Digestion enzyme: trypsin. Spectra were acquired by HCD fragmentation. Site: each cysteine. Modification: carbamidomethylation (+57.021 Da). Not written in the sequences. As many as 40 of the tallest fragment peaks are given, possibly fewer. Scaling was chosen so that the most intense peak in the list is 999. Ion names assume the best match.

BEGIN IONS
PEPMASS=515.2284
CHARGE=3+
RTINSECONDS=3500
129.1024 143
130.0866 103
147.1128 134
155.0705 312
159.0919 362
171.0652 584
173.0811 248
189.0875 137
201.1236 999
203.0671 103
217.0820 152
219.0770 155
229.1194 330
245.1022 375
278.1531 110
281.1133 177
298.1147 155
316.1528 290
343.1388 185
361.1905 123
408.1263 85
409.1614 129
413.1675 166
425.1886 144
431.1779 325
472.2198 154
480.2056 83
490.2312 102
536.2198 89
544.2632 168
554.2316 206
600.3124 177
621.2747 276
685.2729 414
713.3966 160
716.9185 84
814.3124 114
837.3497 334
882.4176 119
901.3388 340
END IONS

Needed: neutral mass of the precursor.
Take the m/z, subtract 1.00728, multiply what remains by 3, and you get 1542.663 Da.

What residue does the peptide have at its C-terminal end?
K (lysine).

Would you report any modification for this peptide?
Yes, modified as follows: oxidation on M11.

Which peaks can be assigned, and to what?
147.1128 -> y1 +K | 278.1531 -> y2 +M | 425.1886 -> y3 +M(ox) | 554.2316 -> y4 +E | 685.2729 -> y5 +M | 343.1388 -> y5^2+ | 814.3124 -> y6 +E | 901.3388 -> y7 +S | 229.1194 -> b2 +DL | 316.1528 -> b3 +S | 431.1779 -> b4 +D | 544.2632 -> b5 +L | 129.1024 -> y1-H2O | 130.0866 -> y1-NH3 | 361.1905 -> y3-CH4SO | 490.2312 -> y4-CH4SO | 536.2198 -> y4-H2O | 621.2747 -> y5-CH4SO | 837.3497 -> y7-CH4SO | 413.1675 -> b4-H2O | 201.1236 -> a2 | 189.0875 -> internal SE-CO | 203.0671 -> internal SD | 217.0820 -> internal SE | 408.1263 -> internal MEM(ox)

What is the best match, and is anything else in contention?
DLSDLVSEMEM(ox)MK
Conf.: 0.90
Competing matches: DLSDLVSEMEMM(ox)K (0.05)
Positional isomers that this scan does not fully resolve.

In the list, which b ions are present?
b2, b3, b4 and b5.

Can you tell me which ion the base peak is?
m/z 201.1236 is a2: the first 2 residues (DL), charge 1+, minus CO.

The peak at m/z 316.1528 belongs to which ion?
The identity of the m/z 316.1528 peak is b3: the first 3 residues (DLS), charge 1+.